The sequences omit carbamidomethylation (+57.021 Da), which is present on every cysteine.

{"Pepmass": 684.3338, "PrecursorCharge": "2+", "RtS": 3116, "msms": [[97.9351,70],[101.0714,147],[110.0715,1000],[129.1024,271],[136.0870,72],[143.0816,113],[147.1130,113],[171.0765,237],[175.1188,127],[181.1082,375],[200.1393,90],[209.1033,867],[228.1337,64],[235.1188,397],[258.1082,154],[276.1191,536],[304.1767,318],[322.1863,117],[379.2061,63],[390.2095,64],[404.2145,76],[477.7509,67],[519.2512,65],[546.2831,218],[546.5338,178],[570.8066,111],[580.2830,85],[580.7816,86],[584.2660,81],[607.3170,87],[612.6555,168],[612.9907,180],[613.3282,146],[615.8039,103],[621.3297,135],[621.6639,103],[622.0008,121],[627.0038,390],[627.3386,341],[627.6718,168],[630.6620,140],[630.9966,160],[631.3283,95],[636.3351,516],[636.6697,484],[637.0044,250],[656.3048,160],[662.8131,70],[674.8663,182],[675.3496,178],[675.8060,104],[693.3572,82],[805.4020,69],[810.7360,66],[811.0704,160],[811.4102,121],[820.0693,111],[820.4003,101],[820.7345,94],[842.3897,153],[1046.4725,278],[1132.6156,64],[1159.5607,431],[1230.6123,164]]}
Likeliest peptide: HALGFWHEQSR
Confidence in the match: 0.50
Other contenders: HAIGFWHEQSR - 0.50
These differ only by I and L, which have the same mass.
Neutral mass: 1366.653 Da
Labelled peaks, assuming the first:
- 101.07: immonium Q
- 110.07: immonium H
- 175.12: y1
- 181.11: a2
- 209.10: b2
- 304.18: b3-H2O
- 322.19: b3
- 379.21: b4
- 390.21: y3
- 519.25: y4
- 580.28: y9(2+)
- 580.78: y9(2+) iso1
- 615.80: y10(2+)
- 656.30: y5
- 842.39: y6
- 1046.47: y8
- 1159.56: y9
- 1230.61: y10

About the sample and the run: The sample is from Nematostella vectensis. The protease here was trypsin. MS2 spectra: HCD, acquired on Q Exactive.